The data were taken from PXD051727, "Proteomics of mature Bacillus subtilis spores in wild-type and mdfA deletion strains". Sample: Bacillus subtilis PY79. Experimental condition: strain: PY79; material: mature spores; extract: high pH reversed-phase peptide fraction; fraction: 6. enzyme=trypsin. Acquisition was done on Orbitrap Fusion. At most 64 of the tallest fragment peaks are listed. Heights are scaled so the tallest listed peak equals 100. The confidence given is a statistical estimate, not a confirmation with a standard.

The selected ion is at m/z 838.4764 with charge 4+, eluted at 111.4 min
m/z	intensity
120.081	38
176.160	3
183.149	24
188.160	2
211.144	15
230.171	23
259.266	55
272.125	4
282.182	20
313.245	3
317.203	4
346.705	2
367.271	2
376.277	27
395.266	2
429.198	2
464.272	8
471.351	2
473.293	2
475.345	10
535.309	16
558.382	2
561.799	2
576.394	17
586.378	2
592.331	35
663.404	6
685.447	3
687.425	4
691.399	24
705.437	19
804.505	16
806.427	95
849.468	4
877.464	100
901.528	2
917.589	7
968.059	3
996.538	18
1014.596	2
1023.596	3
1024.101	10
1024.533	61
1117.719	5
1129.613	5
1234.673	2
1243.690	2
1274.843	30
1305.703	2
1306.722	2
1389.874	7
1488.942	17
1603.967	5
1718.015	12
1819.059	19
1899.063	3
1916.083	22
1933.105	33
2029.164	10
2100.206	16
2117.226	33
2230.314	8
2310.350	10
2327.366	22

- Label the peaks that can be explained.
  376.28 y1
475.35 y2
576.39 y3
705.44 y4
804.51 y5
917.59 y6
1274.84 y7
1389.87 y8
1488.94 y9
1603.97 y10
1718.02 y11
1819.06 y12
1933.11 y13
1023.60 y14^2
2117.23 y15
2230.31 y16
2327.37 y17
317.20 b1
464.27 b2
535.31 b3
592.33 b4
691.40 b5
806.43 b6
877.46 b7
1024.53 b8
1234.67 b10
1305.70 b11
558.38 y3-H2O
687.43 y4-H2O
901.53 y12-NH3^2
1916.08 y13-NH3
2029.16 y14-NH3
1014.60 y14-H2O^2
2100.21 y15-NH3
2310.35 y17-NH3
663.40 a5
849.47 a7
996.54 a8
183.15 internal-PI-CO
211.14 internal-PI
272.13 internal-GVD
282.18 internal-PIA
395.27 internal-PIAL
471.35 internal-K(+229.16)I
473.29 internal-DK(+229.16)
586.38 internal-DK(+229.16)I
685.45 internal-VDK(+229.16)I
120.08 immonium F
230.17 intact tag

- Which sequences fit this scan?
  (+229.16)-SFAGVDAFPIALNTNDVDK(+229.16)IVETVK(+229.16)
How sure: 0.99
Next best: none in contention

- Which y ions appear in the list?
  y1, y2, y3, y4, y5, y6, y7, y8, y9, y10, y11, y12, y13, y14, y15, y16 and y17.

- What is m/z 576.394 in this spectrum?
  m/z 576.394 corresponds to y3, i.e. the last 3 residues (TVK), charge 1+.